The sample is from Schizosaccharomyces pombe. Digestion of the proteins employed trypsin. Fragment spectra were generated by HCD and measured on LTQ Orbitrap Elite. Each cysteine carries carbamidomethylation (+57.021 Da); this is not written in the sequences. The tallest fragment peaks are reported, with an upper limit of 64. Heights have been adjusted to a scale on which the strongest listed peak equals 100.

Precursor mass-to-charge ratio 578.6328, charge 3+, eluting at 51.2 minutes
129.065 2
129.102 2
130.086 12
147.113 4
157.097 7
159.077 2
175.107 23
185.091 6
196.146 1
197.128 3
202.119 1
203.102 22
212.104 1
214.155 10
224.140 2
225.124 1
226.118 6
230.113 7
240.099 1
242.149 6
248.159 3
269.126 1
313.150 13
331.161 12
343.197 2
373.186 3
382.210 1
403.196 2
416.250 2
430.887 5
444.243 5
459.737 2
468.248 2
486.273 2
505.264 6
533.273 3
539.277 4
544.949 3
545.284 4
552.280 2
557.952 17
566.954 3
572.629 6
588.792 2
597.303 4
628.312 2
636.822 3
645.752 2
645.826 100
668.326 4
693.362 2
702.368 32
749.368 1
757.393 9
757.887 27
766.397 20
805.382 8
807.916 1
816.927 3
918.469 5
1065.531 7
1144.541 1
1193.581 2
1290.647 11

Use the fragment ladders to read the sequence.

The uncharged mass of the precursor at m/z 578.6328 (3+) is 1732.877 Da.

y ions, from the C-terminus, starting at water plus a proton (19.018):
y1 147.113: +128.095 = K
y2 248.159: +101.046 = T
y4 468.248: +220.089 = possibly G + Y
y5 539.277: +71.029 = A
y6 668.326: +129.049 = E
y7 805.382: +137.056 = H
y8 918.469: +113.087 = L/I
y9 1065.531: +147.062 = F
y10 1193.581: +128.050 = Q
y11 1290.647: +97.066 = P
MH+ - last y ion: 443.24 = residues not identified by this step

b series | from N-terminus | start H+ (1.007):
b2 203.102: +202.095 = possibly A + M, or T + T
b3 331.161: +128.059 = Q
b4 444.243: +113.082 = L/I

The steps fix {202.095}QLPQFLHEA{220.089}TK, where a mass stands for residues that they leave open. L is written for L/I.

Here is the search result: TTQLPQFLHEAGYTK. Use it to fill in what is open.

202.095 Da is TT, whose residues add up to 202.095.
220.089 Da is GY, whose residues add up to 220.085.
Calculated mass 1732.878 Da; observed 1732.877 Da.

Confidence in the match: 99%
Marked peaks: y1 = 147.11 | y2 = 248.16 | y4 = 468.25 | y5 = 539.28 | y6 = 668.33 | y7 = 805.38 | y7^2 = 403.20 | y8 = 918.47 | y8^2 = 459.74 | y9 = 1065.53 | y9^2 = 533.27 | y10 = 1193.58 | y10^2 = 597.30 | y11 = 1290.65 | y11^2 = 645.83 | y12^2 = 702.37 | y13^2 = 766.40 | y14^2 = 816.93 | y14^3 = 544.95 | b2 = 203.10 | b3 = 331.16 | b4 = 444.24 | y1-H2O = 129.10 | y1-NH3 = 130.09 | y10-NH3^2 = 588.79 | y11-H2O^2 = 636.82 | y12-H2O^2 = 693.36 | y13-H2O^2 = 757.39 | y13-NH3^2 = 757.89 | y14-H2O^2 = 807.92 | b2-H2O = 185.09 | b3-H2O = 313.15 | a2 = 175.11 | a4 = 416.25 | precursor-H2O^3 = 572.63 | internal AG = 129.07 | internal TQ-CO = 202.12 | internal TQ-H2O = 212.10 | internal QL-CO = 214.16 | internal PQ = 226.12 | internal TQ = 230.11 | internal QL = 242.15 | internal TQL = 343.20 | internal PQF = 373.19 | internal LPQF = 486.27 | y14^3 13C = 545.28